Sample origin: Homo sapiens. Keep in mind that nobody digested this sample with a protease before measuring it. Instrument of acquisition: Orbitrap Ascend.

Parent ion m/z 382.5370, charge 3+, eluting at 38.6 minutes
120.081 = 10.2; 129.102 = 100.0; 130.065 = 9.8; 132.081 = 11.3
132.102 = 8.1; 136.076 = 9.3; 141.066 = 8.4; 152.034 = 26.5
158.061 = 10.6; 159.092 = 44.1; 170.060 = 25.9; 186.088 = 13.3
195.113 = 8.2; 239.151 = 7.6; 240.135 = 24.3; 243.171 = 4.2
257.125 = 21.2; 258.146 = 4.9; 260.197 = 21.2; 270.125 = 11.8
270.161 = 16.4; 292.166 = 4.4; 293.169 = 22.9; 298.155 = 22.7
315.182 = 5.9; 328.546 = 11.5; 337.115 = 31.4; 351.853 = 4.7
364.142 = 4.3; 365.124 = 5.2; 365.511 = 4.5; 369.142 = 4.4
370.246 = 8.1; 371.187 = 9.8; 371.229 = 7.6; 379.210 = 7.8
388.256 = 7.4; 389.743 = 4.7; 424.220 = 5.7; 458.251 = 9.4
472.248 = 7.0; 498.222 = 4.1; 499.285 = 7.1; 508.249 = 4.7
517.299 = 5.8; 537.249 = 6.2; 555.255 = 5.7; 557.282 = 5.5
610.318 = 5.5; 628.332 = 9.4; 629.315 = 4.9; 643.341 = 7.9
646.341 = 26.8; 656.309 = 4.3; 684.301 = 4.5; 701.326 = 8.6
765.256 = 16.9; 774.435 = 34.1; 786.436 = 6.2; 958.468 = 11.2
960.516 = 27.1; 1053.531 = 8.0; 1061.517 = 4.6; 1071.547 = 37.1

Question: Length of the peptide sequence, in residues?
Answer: Residue count: 9.

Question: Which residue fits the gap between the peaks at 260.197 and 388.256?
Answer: Observed difference: 128.059. Matching residue: glutamine (Q). Residue mass: 128.059.

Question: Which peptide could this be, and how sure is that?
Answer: GQWKEEQKL (0.99)

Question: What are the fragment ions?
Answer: y1 +L = 132.102; y2 +K = 260.197; y3 +Q = 388.256; y4 +E = 517.299; y5 +E = 646.341; y6 +K = 774.435; y7 +W = 960.516; b2 +GQ = 186.088; y2-NH3 = 243.171; y3-H2O = 370.246; y3-NH3 = 371.229; y4-H2O = 499.285; y5-H2O = 628.332; y6-NH3(2+) = 379.210; y7-NH3(2+) = 472.248; y8-NH3 = 1071.547; imm(W) = 159.092

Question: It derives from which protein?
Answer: Protein SEC13 homolog (SEC13, P55735), residues 200 to 208.

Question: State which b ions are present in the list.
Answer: b2.

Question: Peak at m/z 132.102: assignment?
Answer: m/z 132.102 represents y1, namely the last residue (L), charge 1+.